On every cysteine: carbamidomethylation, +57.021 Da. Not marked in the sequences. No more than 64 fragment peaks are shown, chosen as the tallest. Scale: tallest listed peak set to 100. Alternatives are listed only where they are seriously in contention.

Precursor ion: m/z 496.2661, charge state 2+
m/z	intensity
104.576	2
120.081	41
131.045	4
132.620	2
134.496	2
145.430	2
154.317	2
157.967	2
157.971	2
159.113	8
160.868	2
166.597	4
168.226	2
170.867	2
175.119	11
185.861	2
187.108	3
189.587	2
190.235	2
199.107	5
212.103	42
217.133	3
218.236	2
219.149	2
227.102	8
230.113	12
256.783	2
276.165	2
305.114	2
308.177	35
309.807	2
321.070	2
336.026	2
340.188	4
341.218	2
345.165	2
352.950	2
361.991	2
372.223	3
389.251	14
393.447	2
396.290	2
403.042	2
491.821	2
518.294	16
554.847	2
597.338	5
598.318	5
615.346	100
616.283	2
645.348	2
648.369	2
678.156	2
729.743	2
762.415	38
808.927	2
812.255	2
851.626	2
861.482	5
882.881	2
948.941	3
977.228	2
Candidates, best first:
1. (carb)-SVFPELTR (near certain, 99%)
PTMs: carbamylation on the N-terminus
Formula: C44H70N12O14
Theoretical neutral mass: 990.5134 Da
Matched intensity: 78%
Backbone bonds with an ion: 7 of 7
Protein match: Titin (TTN, Q8WZ42)
Organism: Homo sapiens
Peak assignments:
104.576	2	?
120.081	41	immonium F
131.045	4	b1
132.620	2	?
134.496	2	?
145.430	2	?
154.317	2	?
157.967	2	?
157.971	2	?
159.113	8	?
160.868	2	?
166.597	4	?
168.226	2	?
170.867	2	?
175.119	11	y1
185.861	2	?
187.108	3	?
189.587	2	?
190.235	2	?
199.107	5	int PE-CO
212.103	42	b2-H2O
217.133	3	?
218.236	2	?
219.149	2	?
227.102	8	int PE
230.113	12	b2
256.783	2	?
276.165	2	y2
305.114	2	?
308.177	35	y5^2+
309.807	2	?
321.070	2	?
336.026	2	?
340.188	4	int PEL
341.218	2	?
345.165	2	?
352.950	2	?
361.991	2	?
372.223	3	y3-NH3
389.251	14	y3
393.447	2	?
396.290	2	?
403.042	2	?
491.821	2	?
518.294	16	y4
554.847	2	?
597.338	5	y5-H2O
598.318	5	y5-NH3
615.346	100	y5
616.283	2	?
645.348	2	?
648.369	2	?
678.156	2	?
729.743	2	?
762.415	38	y6
808.927	2	?
812.255	2	?
851.626	2	?
861.482	5	y7
882.881	2	?
948.941	3	?
977.228	2	?

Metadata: The analysed material came from Homo sapiens. Experimental condition: clinical group: histologically normal; time: adult; material: heart; extract: basic reversed-phase peptide fractionation; method: basic reversed-phase fractionation, LTQ Orbitrap Velos; fraction: 11. The proteins were cleaved with trypsin. Fragmentation: HCD.